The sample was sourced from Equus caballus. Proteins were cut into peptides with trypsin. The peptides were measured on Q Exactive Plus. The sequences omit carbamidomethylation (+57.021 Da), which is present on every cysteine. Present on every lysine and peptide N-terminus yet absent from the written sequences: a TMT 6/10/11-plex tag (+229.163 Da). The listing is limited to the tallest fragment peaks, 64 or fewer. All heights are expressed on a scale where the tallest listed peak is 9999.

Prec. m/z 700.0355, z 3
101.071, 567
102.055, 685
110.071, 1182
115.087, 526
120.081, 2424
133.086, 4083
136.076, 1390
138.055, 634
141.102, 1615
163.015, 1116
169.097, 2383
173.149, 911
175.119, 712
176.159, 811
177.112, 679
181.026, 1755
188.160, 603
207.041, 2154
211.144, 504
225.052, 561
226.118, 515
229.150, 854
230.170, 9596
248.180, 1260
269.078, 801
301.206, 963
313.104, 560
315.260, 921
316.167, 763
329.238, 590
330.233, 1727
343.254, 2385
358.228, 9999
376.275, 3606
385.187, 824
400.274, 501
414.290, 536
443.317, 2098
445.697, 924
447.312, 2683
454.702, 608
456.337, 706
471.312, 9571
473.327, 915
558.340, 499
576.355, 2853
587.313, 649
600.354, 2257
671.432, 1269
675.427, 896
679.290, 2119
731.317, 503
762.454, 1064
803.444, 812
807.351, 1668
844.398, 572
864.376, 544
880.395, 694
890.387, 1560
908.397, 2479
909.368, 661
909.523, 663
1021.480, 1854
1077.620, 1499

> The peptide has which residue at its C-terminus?
It is lysine (K).

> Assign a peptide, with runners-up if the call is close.
CSSDQTLPAFSVEAK
P(correct): 99%
Runners-up: nothing close

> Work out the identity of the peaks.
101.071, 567 imm. Q
102.055, 685 imm. E
110.071, 1182 ?
115.087, 526 ?
120.081, 2424 imm. F
133.086, 4083 ?
136.076, 1390 ?
138.055, 634 ?
141.102, 1615 ?
163.015, 1116 ?
169.097, 2383 ?
173.149, 911 ?
175.119, 712 ?
176.159, 811 ?
177.112, 679 ?
181.026, 1755 ?
188.160, 603 ?
207.041, 2154 ?
211.144, 504 ?
225.052, 561 ?
226.118, 515 ?
229.150, 854 ?
230.170, 9596 cleaved tag
248.180, 1260 ?
269.078, 801 ?
301.206, 963 ?
313.104, 560 ?
315.260, 921 ?
316.167, 763 PAF internal
329.238, 590 ?
330.233, 1727 ?
343.254, 2385 ?
358.228, 9999 ?
376.275, 3606 y1+
385.187, 824 ?
400.274, 501 ?
414.290, 536 ?
443.317, 2098 ?
445.697, 924 ?
447.312, 2683 y2+
454.702, 608 ?
456.337, 706 ?
471.312, 9571 ?
473.327, 915 ?
558.340, 499 y3-H2O+
576.355, 2853 y3+
587.313, 649 ?
600.354, 2257 ?
671.432, 1269 ?
675.427, 896 y4+
679.290, 2119 b4+
731.317, 503 ?
762.454, 1064 y5+
803.444, 812 ?
807.351, 1668 b5+
844.398, 572 ?
864.376, 544 ?
880.395, 694 ?
890.387, 1560 b6-H2O+
908.397, 2479 b6+
909.368, 661 ?
909.523, 663 y6+
1021.480, 1854 b7+
1077.620, 1499 y8+

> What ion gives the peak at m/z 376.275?
At m/z 376.275: y1+, corresponding to the last residue (K), charge 1+.

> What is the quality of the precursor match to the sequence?
The calculated m/z comes out at 700.0345, for an error of +1.4 ppm.

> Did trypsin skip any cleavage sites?
No site was missed.

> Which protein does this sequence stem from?
Fc gamma binding protein (FCGBP, A0A3Q2I7S8), residues 205 to 219.